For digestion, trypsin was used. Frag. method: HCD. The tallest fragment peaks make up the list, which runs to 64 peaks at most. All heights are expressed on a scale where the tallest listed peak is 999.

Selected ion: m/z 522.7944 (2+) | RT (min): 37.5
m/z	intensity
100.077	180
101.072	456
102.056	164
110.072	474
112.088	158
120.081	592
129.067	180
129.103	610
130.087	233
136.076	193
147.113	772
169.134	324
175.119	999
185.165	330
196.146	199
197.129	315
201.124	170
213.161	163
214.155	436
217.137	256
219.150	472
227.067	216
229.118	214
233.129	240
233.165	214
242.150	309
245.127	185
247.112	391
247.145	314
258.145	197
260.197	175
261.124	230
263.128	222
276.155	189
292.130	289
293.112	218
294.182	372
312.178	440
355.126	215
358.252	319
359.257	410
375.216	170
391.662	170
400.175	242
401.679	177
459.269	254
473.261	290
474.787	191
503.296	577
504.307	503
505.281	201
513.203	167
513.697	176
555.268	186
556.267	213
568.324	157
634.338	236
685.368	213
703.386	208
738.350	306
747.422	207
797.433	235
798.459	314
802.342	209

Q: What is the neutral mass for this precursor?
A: 1043.574 Da; that is (m/z − 1.00728) times 2.

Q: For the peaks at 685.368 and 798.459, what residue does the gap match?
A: The gap comes to 113.091. The residue that fits is leucine or isoleucine (L/I), residue mass 113.084.

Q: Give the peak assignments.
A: 147.113: y1, 260.197: y2, 685.368: y6, 798.459: y7, 473.261: y8++, 247.145: b2, 129.103: y1-H2O, 130.087: y1-NH3, 219.150: a2, 110.072: imm H, 120.081: imm F

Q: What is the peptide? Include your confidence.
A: VFLNHSSLK
P(correct): 0.99
Lower-ranked matches: n/a

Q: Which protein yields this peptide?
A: Long-chain fatty acid transport protein 6 (SLC27A6, Q9Y2P4), residues 95 to 103.

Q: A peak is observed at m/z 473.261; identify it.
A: Assignment for m/z 473.261: y8++, i.e. the last 8 residues (FLNHSSLK), charge 2+.

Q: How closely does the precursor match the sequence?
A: Taking 522.7955 as the calculated m/z, the error equals -2.0 ppm.

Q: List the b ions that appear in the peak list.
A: b2.